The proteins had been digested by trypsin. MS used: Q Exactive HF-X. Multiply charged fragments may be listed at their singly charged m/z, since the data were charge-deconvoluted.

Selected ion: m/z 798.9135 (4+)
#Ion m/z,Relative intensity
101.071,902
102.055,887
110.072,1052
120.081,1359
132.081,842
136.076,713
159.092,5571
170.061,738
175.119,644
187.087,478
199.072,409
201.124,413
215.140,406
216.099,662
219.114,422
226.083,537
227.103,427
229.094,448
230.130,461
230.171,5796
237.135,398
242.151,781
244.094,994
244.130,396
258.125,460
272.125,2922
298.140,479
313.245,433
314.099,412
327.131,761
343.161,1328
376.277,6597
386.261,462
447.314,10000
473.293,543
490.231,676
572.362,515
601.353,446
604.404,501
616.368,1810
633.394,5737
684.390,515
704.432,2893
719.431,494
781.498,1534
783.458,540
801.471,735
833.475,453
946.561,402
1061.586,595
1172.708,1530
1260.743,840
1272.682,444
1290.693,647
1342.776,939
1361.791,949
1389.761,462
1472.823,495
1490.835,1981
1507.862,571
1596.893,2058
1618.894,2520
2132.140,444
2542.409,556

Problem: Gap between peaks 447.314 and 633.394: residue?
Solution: The spacing of 186.080 matches tryptophan (W), whose residue mass is 186.079.

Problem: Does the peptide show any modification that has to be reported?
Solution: Yes. The peptide carries the following: a TMT 6/10/11-plex tag on K7 and a TMT 6/10/11-plex tag on K25.

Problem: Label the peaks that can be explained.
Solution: 376.277 (y1 +K[+229.1629]) | 447.314 (y2 +A) | 633.394 (y3 +W) | 704.432 (y4 +A) | 833.475 (y5 +E) | 272.125 (b3 +GDV) | 343.161 (b4 +A) | 490.231 (b5 +F) | 946.561 (b7 +VK[+229.1629]) | 1061.586 (b8 +D) | 1290.693 (b10 +QT) | 1389.761 (b11 +V) | 616.368 (y3-NH3) | 1272.682 (b10-H2O) | 244.130 (a3) | 201.124 (int. TV) | 216.099 (int. NT) | 219.114 (int. AF) | 229.094 (int. NN) | 230.130 (int. AW-CO) | 242.151 (int. IQ) | 244.094 (int. DQ) | 258.125 (int. AW) | 473.293 (int. K[+229.1629]D) | 572.362 (int. VK[+229.1629]D) | 601.353 (int. K[+229.1629]DQ) | 604.404 (int. FVK[+229.1629]) | 719.431 (int. FVK[+229.1629]D) | 101.071 (immonium Q) | 102.055 (immonium E) | 120.081 (immonium F) | 159.092 (immonium W) | 230.171 (whole tag)

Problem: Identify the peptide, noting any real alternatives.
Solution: GDVAFVK[+229.1629]DQTVIQNTDGNNNEAWAK[+229.1629]
Probability correct: 99%
Runners-up: none found

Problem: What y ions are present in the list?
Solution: y1, y2, y3, y4 and y5.